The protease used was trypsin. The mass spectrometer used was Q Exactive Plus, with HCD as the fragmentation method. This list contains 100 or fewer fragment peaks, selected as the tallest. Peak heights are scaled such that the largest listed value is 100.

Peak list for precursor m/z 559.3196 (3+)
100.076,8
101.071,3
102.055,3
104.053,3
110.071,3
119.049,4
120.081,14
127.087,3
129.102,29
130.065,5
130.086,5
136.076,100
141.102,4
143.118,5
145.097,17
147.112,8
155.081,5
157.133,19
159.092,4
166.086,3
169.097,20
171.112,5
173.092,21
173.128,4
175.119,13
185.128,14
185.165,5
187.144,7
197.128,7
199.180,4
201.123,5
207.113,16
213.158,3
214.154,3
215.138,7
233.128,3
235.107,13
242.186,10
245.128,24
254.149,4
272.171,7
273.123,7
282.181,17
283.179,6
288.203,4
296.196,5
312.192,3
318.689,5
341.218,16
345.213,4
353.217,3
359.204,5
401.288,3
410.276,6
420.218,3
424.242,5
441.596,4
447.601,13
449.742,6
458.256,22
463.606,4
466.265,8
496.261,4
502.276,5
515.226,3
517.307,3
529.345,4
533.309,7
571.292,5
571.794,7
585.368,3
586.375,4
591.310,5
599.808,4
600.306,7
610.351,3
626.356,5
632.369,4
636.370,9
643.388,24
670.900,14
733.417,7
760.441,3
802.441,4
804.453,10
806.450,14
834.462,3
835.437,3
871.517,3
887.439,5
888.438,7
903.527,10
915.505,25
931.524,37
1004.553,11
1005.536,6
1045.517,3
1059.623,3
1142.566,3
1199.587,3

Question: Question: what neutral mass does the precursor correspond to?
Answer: Result 1674.937 Da; calc: (m/z − 1.00728) × 3.

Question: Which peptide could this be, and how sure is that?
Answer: TAYPALKPPTPPTPPK
Posterior probability: 99%

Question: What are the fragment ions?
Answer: y1 +K 147.112 | y3 +PP 341.218 | y3²⁺ 171.112 | y6 +PPT 636.370 | y6²⁺ 318.689 | y9 +PPT 931.524 | y9²⁺ 466.265 | y10 +K 1059.623 | y13²⁺ +PAL 670.900 | y13³⁺ 447.601 | b2 +TA 173.092 | y1-H2O 129.102 | y1-NH3 130.086 | b2-H2O 155.081 | a2 145.097 | int(PAL) 282.181 | int(PALK) 410.276 | int(PPTPPT) 591.310 | Y immonium 136.076